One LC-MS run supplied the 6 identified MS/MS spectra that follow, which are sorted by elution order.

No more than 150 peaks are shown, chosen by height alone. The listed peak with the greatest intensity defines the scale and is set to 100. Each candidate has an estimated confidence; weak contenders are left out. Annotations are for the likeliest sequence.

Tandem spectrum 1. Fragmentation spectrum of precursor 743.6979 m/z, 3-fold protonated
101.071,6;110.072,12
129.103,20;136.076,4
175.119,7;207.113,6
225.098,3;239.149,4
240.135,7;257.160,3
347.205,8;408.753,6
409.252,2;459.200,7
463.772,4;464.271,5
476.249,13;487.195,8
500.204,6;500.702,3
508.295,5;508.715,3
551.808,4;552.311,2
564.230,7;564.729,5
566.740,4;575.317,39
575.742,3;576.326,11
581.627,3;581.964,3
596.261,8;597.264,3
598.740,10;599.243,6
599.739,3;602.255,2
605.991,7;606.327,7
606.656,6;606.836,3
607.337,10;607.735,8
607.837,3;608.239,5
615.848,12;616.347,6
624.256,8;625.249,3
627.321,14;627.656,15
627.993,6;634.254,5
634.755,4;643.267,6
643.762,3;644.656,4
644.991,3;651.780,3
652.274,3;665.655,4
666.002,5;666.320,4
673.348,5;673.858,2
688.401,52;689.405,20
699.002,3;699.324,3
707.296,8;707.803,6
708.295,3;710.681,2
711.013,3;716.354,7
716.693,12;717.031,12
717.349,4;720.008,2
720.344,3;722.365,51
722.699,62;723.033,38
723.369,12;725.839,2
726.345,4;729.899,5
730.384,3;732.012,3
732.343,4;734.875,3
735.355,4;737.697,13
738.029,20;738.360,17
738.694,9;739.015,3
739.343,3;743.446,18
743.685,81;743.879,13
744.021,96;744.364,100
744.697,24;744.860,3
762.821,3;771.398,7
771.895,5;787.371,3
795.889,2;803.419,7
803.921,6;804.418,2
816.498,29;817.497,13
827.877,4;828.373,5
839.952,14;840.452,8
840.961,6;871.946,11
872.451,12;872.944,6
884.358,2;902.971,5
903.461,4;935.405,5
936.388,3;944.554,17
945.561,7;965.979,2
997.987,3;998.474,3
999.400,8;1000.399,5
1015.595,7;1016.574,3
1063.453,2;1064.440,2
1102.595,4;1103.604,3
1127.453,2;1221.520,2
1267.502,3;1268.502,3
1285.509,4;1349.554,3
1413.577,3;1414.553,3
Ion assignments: 101.071 imm Q; 110.072 imm H; 136.076 imm Y; 175.119 y1; 207.113 a2; 257.160 internal QK; 347.205 y3; 408.753 y7^2; 409.252 y7^2 iso1; 459.200 a4; 463.772 y8-H2O^2; 464.271 y8-NH3^2; 476.249 y4; 487.195 b4; 500.204 b8^2; 500.702 b8^2 iso1; 508.295 y9^2; 551.808 y10^2; 552.311 y10^2 iso1; 564.230 b9^2; 564.729 b9^2 iso1; 575.317 y5; 576.326 y5 iso1; 596.261 a5; 597.264 a5 iso1; 598.740 b10-H2O^2; 599.243 b10-H2O^2 iso1; 599.739 b10-H2O^2 iso2; 606.836 y11-H2O^2; 607.337 y11-NH3^2; 607.837 y11-NH3^2 iso1; 615.848 y11^2; 616.347 y11^2 iso1; 624.256 b5; 627.321 y16^3; 627.656 y16^3 iso1; 627.993 y16^3 iso2; 634.254 b11-H2O^2; 634.755 b11-H2O^2 iso1; 643.267 b11^2; 673.348 y12^2; 688.401 y6; 689.405 y6 iso1; 707.296 b12^2; 707.803 b12^2 iso1; 722.365 p-CH4SO^3; 722.699 p-CH4SO^3 iso1; 723.033 p-CH4SO^3 iso2; 723.369 p-CH4SO^3 iso3; 729.899 y13^2; 737.697 p-H2O^3; 738.029 p-NH3^3; 738.360 p-NH3^3 iso1; 738.694 p-NH3^3 iso2; 762.821 b13-NH3^2; 803.419 y14^2; 803.921 y14^2 iso1; 804.418 y14^2 iso2; 816.498 y7; 817.497 y7 iso1; 827.877 b14^2; 828.373 b14^2 iso1; 839.952 y15-CH4SO^2; 840.452 y15-CH4SO^2 iso1; 840.961 y15-CH4SO^2 iso2; 871.946 y15^2; 872.451 y15^2 iso1; 884.358 b7; 935.405 b8-CH4SO; 944.554 y8; 945.561 y8 iso1; 997.987 y17^2; 999.400 b8; 1000.399 b8 iso1; 1015.595 y9; 1063.453 b9-CH4SO; 1127.453 b9; 1267.502 b11-H2O; 1268.502 b11-H2O iso1; 1285.509 b11; 1413.577 b12
Candidate: AYDHHM[Oxidation]LDQSAQKIVETAR 99%

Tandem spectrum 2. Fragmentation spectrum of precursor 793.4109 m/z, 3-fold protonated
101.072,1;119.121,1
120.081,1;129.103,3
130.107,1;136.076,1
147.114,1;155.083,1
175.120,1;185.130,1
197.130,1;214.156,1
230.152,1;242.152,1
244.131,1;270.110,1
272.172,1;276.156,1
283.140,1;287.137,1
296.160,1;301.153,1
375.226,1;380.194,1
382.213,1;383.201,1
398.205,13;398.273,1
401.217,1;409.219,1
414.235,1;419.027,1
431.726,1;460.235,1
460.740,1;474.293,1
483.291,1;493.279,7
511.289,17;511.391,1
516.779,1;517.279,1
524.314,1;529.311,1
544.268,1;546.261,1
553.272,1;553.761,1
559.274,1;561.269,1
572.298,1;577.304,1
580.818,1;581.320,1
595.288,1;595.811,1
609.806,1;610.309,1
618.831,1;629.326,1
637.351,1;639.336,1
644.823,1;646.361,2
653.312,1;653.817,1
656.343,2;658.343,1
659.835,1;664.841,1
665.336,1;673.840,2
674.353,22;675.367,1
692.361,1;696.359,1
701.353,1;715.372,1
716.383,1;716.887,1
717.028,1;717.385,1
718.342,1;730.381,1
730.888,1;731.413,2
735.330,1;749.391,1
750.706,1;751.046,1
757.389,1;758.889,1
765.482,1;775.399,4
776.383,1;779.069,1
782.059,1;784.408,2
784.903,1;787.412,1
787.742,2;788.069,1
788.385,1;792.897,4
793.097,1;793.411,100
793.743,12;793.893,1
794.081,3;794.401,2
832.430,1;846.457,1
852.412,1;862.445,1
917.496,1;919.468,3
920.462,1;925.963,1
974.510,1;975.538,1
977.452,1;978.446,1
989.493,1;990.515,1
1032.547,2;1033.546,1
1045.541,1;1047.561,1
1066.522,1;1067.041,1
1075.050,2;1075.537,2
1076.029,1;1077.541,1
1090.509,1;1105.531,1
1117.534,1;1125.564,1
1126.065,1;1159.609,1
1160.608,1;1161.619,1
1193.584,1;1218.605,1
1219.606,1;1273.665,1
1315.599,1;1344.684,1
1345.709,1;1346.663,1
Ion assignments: 101.072 imm Q; 120.081 imm F; 136.076 imm Y; 175.120 y1; 230.152 b2; 287.137 y2-NH3; 383.201 y3-H2O; 401.217 y3; 431.726 y7^2; 460.235 y8^2; 460.740 y8^2 iso1; 511.289 y4-H2O; 516.779 y9^2; 517.279 y9^2 iso1; 529.311 y4; 544.268 b10-H2O^2; 553.272 b10^2; 572.298 y10-NH3^2; 580.818 y10^2; 581.320 y10^2 iso1; 609.806 b11^2; 610.309 b11^2 iso1; 637.351 y11^2; 658.343 y5; 664.841 b12-H2O^2; 673.840 b12^2; 715.372 y6; 717.028 y19^3; 730.381 b13^2; 730.888 b13^2 iso1; 750.706 y20^3; 751.046 y20^3 iso1; 758.889 b14^2; 784.408 b7; 787.412 p-H2O^3; 787.742 p-NH3^3; 793.411 p^3; 793.743 p^3 iso1; 794.081 p^3 iso2; 832.430 b15^2; 852.412 b16-NH3^2; 862.445 y7; 919.468 y8; 989.493 b18^2; 1032.547 y9; 1033.546 y9 iso1; 1066.522 y19-NH3^2; 1075.050 y19^2; 1077.541 a10; 1105.531 b10; 1125.564 y20^2; 1126.065 y20^2 iso1; 1160.608 y10; 1161.619 y10 iso1; 1218.605 b11; 1219.606 b11 iso1; 1273.665 y11; 1346.663 b12
Candidate: KTPERDGYSAIQLGFGEKPER 99%

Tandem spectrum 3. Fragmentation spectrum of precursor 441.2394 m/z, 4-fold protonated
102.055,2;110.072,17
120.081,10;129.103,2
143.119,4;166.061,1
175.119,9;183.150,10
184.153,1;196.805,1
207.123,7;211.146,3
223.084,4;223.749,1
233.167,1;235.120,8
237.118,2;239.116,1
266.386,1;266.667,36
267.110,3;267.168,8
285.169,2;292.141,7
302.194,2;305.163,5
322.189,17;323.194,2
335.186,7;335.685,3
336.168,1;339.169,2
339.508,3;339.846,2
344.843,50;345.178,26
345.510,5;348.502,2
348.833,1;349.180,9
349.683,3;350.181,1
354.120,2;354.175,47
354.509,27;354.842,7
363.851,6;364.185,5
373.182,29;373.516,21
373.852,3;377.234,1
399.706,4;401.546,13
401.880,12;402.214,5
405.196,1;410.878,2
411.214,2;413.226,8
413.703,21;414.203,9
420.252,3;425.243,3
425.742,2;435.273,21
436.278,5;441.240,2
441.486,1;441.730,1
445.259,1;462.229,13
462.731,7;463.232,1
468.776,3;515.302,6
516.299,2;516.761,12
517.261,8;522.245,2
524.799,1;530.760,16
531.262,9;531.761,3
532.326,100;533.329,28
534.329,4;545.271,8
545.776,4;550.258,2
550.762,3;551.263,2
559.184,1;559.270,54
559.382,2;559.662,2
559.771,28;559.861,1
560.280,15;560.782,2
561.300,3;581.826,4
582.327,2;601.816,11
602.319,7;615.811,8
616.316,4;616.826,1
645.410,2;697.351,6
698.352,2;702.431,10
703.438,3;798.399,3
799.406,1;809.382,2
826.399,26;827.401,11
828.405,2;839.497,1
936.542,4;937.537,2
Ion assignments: 102.055 imm E; 110.072 imm H; 120.081 imm F; 175.119 y1; 183.150 internal LP-CO; 184.153 internal LP-CO iso1; 207.123 internal PH-CO; 211.146 internal LP; 235.120 internal PH; 239.116 internal HE-CO; 266.667 y4^2; 267.110 internal HE; 267.168 y4^2 iso1; 285.169 b2; 292.141 internal PHG; 305.163 y2-NH3; 322.189 y2; 323.194 y2 iso1; 349.180 b5^2; 349.683 b5^2 iso1; 354.175 b8^3; 354.509 b8^3 iso1; 354.842 b8^3 iso2; 373.182 b9^3; 373.516 b9^3 iso1; 373.852 b9^3 iso2; 402.214 y13^4; 410.878 b10^3; 411.214 b10^3 iso1; 413.226 b3; 413.703 b6^2; 414.203 b6^2 iso1; 420.252 y7^2; 435.273 y3; 436.278 y3 iso1; 441.240 p^4; 462.229 b7^2; 462.731 b7^2 iso1; 463.232 b7^2 iso2; 468.776 y8^2; 515.302 y4-NH3; 522.245 b8-NH3^2; 530.760 b8^2; 531.262 b8^2 iso1; 531.761 b8^2 iso2; 532.326 y4; 533.329 y4 iso1; 534.329 y4 iso2; 550.258 b9-H2O^2; 550.762 b9-NH3^2; 551.263 b9-NH3^2 iso1; 559.270 b9^2; 559.771 b9^2 iso1; 615.811 b10^2; 616.316 b10^2 iso1; 645.410 y5; 697.351 b5; 698.352 b5 iso1; 702.431 y6; 703.438 y6 iso1; 798.399 a6; 799.406 a6 iso1; 826.399 b6; 827.401 b6 iso1; 828.405 b6 iso2; 839.497 y7; 936.542 y8; 937.537 y8 iso1
Candidate: RQQFHEPHGLPIFR 99%

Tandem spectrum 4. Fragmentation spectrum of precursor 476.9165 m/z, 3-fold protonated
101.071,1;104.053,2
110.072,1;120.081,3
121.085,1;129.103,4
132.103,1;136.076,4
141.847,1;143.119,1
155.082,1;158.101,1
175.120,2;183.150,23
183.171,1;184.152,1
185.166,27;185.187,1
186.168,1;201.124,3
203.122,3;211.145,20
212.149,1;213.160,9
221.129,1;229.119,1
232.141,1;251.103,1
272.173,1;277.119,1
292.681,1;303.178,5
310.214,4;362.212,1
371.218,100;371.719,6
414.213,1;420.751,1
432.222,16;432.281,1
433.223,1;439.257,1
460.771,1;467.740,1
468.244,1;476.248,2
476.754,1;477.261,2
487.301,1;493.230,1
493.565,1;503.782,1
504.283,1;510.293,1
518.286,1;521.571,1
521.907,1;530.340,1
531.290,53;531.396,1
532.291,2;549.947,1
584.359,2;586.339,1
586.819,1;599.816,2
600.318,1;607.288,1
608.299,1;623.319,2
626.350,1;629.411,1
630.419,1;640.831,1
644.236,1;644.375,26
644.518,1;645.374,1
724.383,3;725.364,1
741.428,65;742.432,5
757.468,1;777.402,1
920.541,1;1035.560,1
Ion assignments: 101.071 imm Q; 104.053 imm M; 136.076 imm Y; 175.120 y1; 203.122 a2; 460.771 y7^2; 518.286 y8^2; 530.340 y4; 599.816 y9^2; 600.318 y9^2 iso1; 629.411 y5; 630.419 y5 iso1; 640.831 y10-NH3^2; 757.468 y6; 920.541 y7; 1035.560 y8
Candidate: MVYDYQVNLKR 90%

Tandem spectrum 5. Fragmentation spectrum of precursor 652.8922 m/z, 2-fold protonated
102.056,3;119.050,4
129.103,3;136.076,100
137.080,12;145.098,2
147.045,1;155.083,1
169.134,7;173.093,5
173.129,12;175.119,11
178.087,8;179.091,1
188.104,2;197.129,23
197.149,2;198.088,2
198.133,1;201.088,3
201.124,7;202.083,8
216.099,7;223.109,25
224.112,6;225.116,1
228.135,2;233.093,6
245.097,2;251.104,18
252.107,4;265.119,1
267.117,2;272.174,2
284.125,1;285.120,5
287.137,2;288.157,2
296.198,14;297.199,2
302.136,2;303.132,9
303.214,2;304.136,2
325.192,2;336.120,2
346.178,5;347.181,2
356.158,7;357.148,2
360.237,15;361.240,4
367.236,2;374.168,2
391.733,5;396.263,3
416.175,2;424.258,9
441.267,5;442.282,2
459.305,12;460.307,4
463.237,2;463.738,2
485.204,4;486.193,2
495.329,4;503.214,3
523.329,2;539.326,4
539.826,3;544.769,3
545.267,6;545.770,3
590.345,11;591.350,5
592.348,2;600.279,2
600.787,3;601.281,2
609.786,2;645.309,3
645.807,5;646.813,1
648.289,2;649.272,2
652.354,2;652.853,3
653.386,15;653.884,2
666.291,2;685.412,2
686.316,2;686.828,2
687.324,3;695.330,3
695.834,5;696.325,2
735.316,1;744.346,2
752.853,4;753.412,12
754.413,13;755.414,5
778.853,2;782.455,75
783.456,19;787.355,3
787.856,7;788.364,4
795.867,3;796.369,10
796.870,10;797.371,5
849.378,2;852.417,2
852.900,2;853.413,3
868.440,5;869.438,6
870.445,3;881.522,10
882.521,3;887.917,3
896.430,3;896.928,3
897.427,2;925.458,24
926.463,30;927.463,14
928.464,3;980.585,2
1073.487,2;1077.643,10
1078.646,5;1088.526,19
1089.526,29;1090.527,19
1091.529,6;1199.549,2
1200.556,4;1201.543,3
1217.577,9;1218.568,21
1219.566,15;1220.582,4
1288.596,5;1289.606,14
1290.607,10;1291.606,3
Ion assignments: 175.119 y1; 228.135 b3; 325.192 b4; 391.733 y8^2; 396.263 a5; 424.258 b5; 441.267 y9^2; 495.329 a6; 523.329 b6; 539.326 y11^2; 539.826 y11^2 iso1; 685.412 y7; 782.455 y8; 783.456 y8 iso1; 881.522 y9; 882.521 y9 iso1; 980.585 y10; 1077.643 y11; 1078.646 y11 iso1
Candidate: AGVPVVPGSPGVLR 90%
Probable second peptide in the scan: YSISNTAEYGDYMVGKR, charge 3, m/z 651.98; its peaks: 251.104 b2; 303.214 y2; 360.237 y3; 459.305 y4; 590.345 y5; 753.412 y6; 868.440 y7; 925.458 y8; 1088.526 y9; 1288.596 y11

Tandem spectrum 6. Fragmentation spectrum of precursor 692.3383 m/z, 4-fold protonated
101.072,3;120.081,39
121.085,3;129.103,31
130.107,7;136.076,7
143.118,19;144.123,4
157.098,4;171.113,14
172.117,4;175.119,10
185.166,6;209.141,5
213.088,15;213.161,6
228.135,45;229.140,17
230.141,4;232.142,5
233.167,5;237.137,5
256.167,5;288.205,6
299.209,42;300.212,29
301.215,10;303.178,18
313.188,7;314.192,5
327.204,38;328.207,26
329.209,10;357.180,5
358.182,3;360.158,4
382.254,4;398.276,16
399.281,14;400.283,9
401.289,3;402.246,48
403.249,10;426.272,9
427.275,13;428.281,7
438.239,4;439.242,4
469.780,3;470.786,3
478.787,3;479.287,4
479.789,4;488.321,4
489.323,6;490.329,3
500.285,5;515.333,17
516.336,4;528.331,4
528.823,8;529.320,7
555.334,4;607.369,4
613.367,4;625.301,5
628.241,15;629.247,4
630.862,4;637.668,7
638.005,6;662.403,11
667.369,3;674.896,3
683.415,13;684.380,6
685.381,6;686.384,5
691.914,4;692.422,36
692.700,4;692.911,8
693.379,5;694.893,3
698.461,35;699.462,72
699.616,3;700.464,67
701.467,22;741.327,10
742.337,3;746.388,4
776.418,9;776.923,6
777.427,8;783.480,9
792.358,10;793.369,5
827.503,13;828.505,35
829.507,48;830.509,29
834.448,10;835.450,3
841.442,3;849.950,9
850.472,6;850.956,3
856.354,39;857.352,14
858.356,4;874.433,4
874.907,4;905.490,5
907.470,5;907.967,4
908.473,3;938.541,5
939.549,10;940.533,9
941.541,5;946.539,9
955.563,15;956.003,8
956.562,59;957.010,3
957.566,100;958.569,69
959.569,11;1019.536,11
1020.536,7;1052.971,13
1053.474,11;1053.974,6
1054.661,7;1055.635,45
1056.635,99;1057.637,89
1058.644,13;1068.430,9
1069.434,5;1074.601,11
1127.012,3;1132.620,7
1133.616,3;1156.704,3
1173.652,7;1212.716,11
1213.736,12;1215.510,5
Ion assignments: 101.072 imm Q; 120.081 imm F; 121.085 imm F iso1; 136.076 imm Y; 175.119 y1; 209.141 a2; 228.135 internal VAG; 229.140 internal VAG iso1; 230.141 internal VAG iso2; 232.142 y2; 237.137 b2; 303.178 y3; 360.158 internal PDF; 402.246 y4; 403.249 y4 iso1; 515.333 y5; 516.336 y5 iso1; 628.241 b5; 629.247 b5 iso1; 630.862 y12^2; 637.668 y17^3; 638.005 y17^3 iso1; 662.403 y6; 694.893 y13^2; 741.327 b6; 742.337 b6 iso1; 776.418 y14^2; 776.923 y14^2 iso1; 777.427 y14^2 iso2; 792.358 b7-CH4SO; 834.448 y8; 835.450 y8 iso1; 841.442 y15-NH3^2; 849.950 y15^2; 856.354 b7; 857.352 b7 iso1; 858.356 b7 iso2; 905.490 y9; 907.470 y16^2; 907.967 y16^2 iso1; 908.473 y16^2 iso2; 956.003 y17^2; 1019.536 y10; 1020.536 y10 iso1; 1052.971 b18^2; 1053.474 b18^2 iso1; 1053.974 b18^2 iso2; 1068.430 b9; 1069.434 b9 iso1; 1132.620 y11; 1133.616 y11 iso1; 1215.510 b10
Candidate: HVM[Oxidation]EDLDPDFYQKINAGDFIVAGR 99%

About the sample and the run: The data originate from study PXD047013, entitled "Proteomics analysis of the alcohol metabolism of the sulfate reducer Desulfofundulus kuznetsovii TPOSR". The sample was taken from Desulfofundulus sp. TPOSR. Recorded for this sample: strain: TPOSR (DSM 110707); genome: GCF_011393055.1; material: cells; treatment: lactate (20 mM) as electron donor; time: mid-exponential phase. Digestion protease: trypsin. Peptides were fragmented with HCD and the spectra were recorded on Orbitrap Exploris 480.